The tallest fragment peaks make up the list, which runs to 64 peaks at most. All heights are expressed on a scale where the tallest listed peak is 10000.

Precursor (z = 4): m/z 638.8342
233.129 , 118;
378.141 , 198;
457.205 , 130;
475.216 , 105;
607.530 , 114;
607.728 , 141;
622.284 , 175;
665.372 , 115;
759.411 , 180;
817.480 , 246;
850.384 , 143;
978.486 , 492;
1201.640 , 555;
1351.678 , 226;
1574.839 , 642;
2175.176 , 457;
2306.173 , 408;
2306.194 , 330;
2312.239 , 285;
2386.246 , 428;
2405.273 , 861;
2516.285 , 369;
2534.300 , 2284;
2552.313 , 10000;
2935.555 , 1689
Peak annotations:
- b3, 378.141
- y13++, 665.372
- y15++, 759.411
- y8, 817.480
- b7, 850.384
- b8, 978.486
- y12, 1201.640
- b12, 1351.678
- y16, 1574.839
- y21, 2175.176
- b22, 2306.194
- y22, 2312.239
- b23, 2405.273
- precursor, 2552.313
What it could be:
1. [Gln->pyro-Glu]-QEHSKAWKGTSKPGTESGLKGKVE | 0.90
Modified residues: cyclisation to pyroglutamate on the N-terminus
Mass error: +1.8 ppm
Bond coverage: 10 of 23
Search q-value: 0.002
Source protein: Leucine zipper protein 1 (LUZP1, Q86V48)
Protein's organism: Homo sapiens
Measured neutral mass: 2551.308 Da
Order not shown by the fragments: Q1-E2, S4-W7, T10-S11, P13-E16, S17-K22

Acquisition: This one is from Homo sapiens. Experimental condition: material: lung tumor tissue; clinical group: non-small cell lung carcinoma; extract: MHC class I immunoprecipitation (W6/32), eluted peptides. The peptides under study were measured in the absence of a protease digestion step. The instrument was orbitrap.